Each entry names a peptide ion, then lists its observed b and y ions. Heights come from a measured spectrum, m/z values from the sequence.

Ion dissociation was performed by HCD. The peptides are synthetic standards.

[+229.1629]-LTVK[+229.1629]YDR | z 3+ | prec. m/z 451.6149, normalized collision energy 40
175.119	100	y1
290.146	4	y2
343.254	18	b1
405.737	2	y4²⁺
444.302	27	b2
450.818	27	b4²⁺
453.209	7	y3
455.271	3	y5²⁺
505.795	11	y6²⁺
532.349	4	b5²⁺
543.370	11	b3
589.863	18	b6²⁺
810.467	2	y4
909.536	2	y5
1010.583	4	y6

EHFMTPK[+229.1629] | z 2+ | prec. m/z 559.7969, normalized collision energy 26
267.109	76	b2
376.276	22	y1
414.177	41	b3
473.328	100	y2
495.276	15	y6²⁺
545.218	8	b4
574.376	34	y3
646.265	13	b5
705.417	36	y4
852.485	60	y5

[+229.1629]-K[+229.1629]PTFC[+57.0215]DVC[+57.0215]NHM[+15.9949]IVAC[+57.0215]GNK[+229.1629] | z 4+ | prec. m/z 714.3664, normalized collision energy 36
294.218	16	b1²⁺
376.276	48	y1
393.268	6	b3²⁺
466.802	5	b4²⁺
490.319	14	y2
546.817	3	b5²⁺
547.340	37	y3
573.290	77	b10³⁺
587.428	13	b1
604.331	61	b6²⁺
622.302	71	b11³⁺
653.865	32	b7²⁺
659.996	20	b12³⁺
733.880	40	b8²⁺
778.408	100	y5
790.902	97	b9²⁺
859.431	18	b10²⁺
877.476	65	y6
990.560	33	y7
1137.596	8	y8
1207.655	6	b6